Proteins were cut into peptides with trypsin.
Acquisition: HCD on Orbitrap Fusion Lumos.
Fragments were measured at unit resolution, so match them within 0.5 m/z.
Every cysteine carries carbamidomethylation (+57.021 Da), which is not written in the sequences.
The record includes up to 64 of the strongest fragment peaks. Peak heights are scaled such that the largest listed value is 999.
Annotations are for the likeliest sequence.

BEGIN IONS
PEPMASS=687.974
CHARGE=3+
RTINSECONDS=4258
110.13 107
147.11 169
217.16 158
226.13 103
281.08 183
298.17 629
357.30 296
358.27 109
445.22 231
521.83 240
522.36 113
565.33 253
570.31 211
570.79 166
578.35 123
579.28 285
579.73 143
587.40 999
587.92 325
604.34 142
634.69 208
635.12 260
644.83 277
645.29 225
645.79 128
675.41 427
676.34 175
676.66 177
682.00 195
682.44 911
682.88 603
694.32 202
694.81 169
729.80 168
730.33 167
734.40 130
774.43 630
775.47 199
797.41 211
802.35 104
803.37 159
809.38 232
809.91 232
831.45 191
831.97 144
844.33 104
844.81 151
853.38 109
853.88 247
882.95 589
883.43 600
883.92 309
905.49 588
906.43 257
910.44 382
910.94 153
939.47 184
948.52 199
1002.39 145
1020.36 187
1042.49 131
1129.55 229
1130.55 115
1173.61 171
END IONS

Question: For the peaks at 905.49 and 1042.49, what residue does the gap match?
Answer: The residue mass of histidine (H) is 137.06, which matches the gap of 137.00.

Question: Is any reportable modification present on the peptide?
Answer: Nope.

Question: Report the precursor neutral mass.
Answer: 2060.900 Da. Working: subtract the proton mass 1.00728 from the m/z, then multiply by 3.

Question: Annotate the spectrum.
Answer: 147.11 is y1, 357.30 is y3, 604.34 is y5, 675.41 is y6, 774.43 is y7, 905.49 is y8, 1042.49 is y9, 521.83 is y9^2, 1129.55 is y10, 565.33 is y10^2, 809.38 is y14^2, 882.95 is y15^2, 298.17 is b2, 445.22 is b3, 1020.36 is b8, 579.28 is b9^2, 644.83 is b10^2, 694.32 is b11^2, 853.38 is b14^2, 802.35 is b6-18, 1002.39 is b8-18, 570.31 is b9-18^2, 844.33 is b14-18^2, 729.80 is b12^2 or y13^2, 682.00 is prec-18^3, 110.13 is immonium H, 676.34 is y6 13C, 775.47 is y7 13C, 906.43 is y8 13C, 1130.55 is y10 13C

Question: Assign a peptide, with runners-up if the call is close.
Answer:
1) CHFCQSISHMVASCPLK [99%]

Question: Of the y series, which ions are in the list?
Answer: y1, y3, y5, y6, y7, y8, y9, y10, y14 and y15.

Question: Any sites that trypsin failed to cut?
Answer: It has none.

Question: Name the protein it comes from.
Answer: Protein lin-28 homolog A (LIN28A, Q9H9Z2), residues 161 to 177.